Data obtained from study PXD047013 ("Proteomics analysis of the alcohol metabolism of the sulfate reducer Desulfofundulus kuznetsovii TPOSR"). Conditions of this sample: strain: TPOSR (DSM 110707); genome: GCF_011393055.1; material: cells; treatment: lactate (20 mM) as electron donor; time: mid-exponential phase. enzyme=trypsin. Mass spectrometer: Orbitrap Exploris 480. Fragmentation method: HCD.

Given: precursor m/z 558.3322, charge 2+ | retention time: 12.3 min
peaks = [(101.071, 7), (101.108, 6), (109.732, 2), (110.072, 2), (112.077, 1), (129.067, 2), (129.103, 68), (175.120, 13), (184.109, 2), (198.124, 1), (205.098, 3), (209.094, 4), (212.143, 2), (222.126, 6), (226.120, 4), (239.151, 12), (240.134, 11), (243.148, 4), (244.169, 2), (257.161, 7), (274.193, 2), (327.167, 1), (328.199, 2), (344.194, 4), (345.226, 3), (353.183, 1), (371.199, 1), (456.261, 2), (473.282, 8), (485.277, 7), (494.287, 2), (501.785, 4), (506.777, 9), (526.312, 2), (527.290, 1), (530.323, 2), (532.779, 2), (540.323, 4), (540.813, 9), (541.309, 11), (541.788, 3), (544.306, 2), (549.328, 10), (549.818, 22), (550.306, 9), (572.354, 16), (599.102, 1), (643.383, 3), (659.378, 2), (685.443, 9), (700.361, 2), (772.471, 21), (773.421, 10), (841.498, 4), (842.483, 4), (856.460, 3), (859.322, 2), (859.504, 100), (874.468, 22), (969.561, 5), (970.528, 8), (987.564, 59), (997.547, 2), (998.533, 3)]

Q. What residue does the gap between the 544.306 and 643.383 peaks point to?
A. Subtraction gives 99.077, which matches the residue mass of valine (V) (99.068).

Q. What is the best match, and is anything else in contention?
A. KQSSIVQAVR
Est. probability: 99%

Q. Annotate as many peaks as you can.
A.
- 101.071: Imm-Q
- 101.108: a1
- 175.120: y1
- 239.151: b2-H2O
- 240.134: b2-NH3
- 257.161: b2
- 274.193: y2
- 327.167: b3-NH3
- 328.199: y3-NH3
- 344.194: b3
- 345.226: y3
- 456.261: y4-NH3
- 473.282: y4
- 485.277: y9-H2O++
- 494.287: y9++
- 527.290: b5-NH3
- 544.306: b5
- 549.328: precursor-H2O++
- 549.818: precursor-NH3++
- 572.354: y5
- 643.383: b6
- 685.443: y6
- 772.471: y7
- 841.498: y8-H2O
- 842.483: b8
- 859.504: y8
- 969.561: y9-H2O
- 970.528: y9-NH3
- 987.564: y9

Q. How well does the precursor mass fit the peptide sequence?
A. Calculated m/z 558.3302 implies an error of +3.6 ppm.